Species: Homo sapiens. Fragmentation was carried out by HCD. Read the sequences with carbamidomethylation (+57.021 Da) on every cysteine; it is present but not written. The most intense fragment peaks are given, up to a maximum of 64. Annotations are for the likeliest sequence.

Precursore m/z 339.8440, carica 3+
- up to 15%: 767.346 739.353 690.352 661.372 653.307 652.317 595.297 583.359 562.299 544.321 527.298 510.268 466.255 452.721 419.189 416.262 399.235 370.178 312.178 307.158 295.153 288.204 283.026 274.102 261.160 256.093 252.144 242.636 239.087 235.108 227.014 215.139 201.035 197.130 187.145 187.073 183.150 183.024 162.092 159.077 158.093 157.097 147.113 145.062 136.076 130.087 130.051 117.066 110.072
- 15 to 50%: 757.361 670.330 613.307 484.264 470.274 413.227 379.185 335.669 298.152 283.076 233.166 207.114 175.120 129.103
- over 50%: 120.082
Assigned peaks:
- 120.082: imm F
- 484.264: y4
- 670.330: y6
- 233.166: a2
- 175.120: y1
- 413.227: y3
- 379.185: y7^2
- 757.361: y7
- 298.152: y5-H2O^2
- 613.307: y5
- 335.669: y6^2
- 207.114: y3^2
- 312.178: y2
- 145.062: int(SG)
- 187.073: int(GE)
- 110.072: imm H
- 117.066: int(SG-CO)
- 242.636: y4^2
- 595.297: y5-H2O
- 370.178: y7-H2O^2
- 235.108: int(FS)
- 158.093: y1-NH3
- 261.160: b2
- 452.721: y8^2
- 159.077: int(GE-CO)
- 739.353: y7-H2O
- 652.317: y6-H2O
- 295.153: y2-NH3
- 466.255: y4-H2O
- 307.158: y5^2
- 653.307: y6-NH3
Match: LFSGEATHR - secure
PTMs: none
Mass error: +6.1 ppm
Explained intensity: 72%
Backbone bonds with an ion: 8 of 8
From protein: Spermine oxidase (SMOX, Q9NWM0)
Residues: 515-523
Organism: Homo sapiens